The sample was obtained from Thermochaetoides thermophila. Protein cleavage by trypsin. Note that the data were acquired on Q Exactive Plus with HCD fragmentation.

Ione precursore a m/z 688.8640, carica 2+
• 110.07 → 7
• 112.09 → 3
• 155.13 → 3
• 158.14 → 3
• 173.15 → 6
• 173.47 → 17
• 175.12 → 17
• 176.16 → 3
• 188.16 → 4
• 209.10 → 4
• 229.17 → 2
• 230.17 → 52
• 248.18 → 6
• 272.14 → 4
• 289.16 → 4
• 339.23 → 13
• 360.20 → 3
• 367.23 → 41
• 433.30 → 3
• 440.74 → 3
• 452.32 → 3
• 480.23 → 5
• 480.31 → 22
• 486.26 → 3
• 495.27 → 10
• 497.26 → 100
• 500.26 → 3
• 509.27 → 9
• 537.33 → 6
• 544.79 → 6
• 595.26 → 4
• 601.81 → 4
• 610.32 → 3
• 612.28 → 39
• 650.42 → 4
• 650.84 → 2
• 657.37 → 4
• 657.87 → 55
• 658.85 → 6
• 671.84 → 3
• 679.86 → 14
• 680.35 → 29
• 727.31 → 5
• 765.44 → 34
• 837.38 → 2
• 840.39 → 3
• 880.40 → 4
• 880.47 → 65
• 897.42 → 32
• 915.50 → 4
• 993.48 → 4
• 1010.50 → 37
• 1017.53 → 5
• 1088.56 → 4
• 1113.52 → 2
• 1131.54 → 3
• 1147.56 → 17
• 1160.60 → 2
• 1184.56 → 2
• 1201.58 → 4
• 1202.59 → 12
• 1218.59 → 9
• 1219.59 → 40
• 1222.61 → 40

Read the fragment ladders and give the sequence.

For the precursor at m/z 688.8640 in charge state 2+, the neutral mass is 1375.713 Da.

y fragments, read from the C-terminus, starting with one water and one proton (19.018):
y1 175.12: +156.10 = R
y2 289.16: +114.04 = N
y3 360.20: +71.04 = A
y4 497.26: +137.06 = H
y5 612.28: +115.02 = D
y6 727.31: +115.03 = D
y7 840.39: +113.08 = L/I
y8 897.42: +57.03 = G
y9 1010.50: +113.08 = L/I
Subtracting the last y ion from MH+: 366.22 = H with the terminal +229.16

b-ion ladder, read starting at the N-terminus, from a single proton (1.007):
b1 367.23: +366.22 = H with the terminal +229.16
b2 480.31: +113.08 = L/I
b3 537.33: +57.02 = G
b4 650.42: +113.09 = L/I
b5 765.44: +115.02 = D
b6 880.47: +115.03 = D
b7 1017.53: +137.06 = H
b8 1088.56: +71.03 = A
Whole peptide (MH+, less water) minus the last b ion: 270.15 = a gap consistent with N + R

The matched sequence, [+229.1629]-HLGLDDHANR, has a theoretical mass of 1375.716 Da. Caveat: nothing in these steps tells L from I.

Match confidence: 0.99
Ions assigned:
ion	m/z
y4	497.26
b6	880.47
intact tag	230.17
b1	367.23
y5	612.28
y9	1010.50
b5	765.44
y8	897.42
prec-NH3 2+	680.35
b2	480.31
y1	175.12
prec-H2O 2+	679.86
a1	339.23
b7 2+	509.27
imm(H)	110.07
b8 2+	544.79
b3	537.33
y4-NH3	480.23
b7	1017.53
y6	727.31
b4	650.42
b9 2+	601.81
int(HA)	209.10
y2-NH3	272.14
y9-NH3	993.48
y5-NH3	595.26
b8	1088.56
y2	289.16
b6 2+	440.74
b7-H2O 2+	500.26
y3	360.20
a2	452.32
y7	840.39
imm(R-NH3)	112.09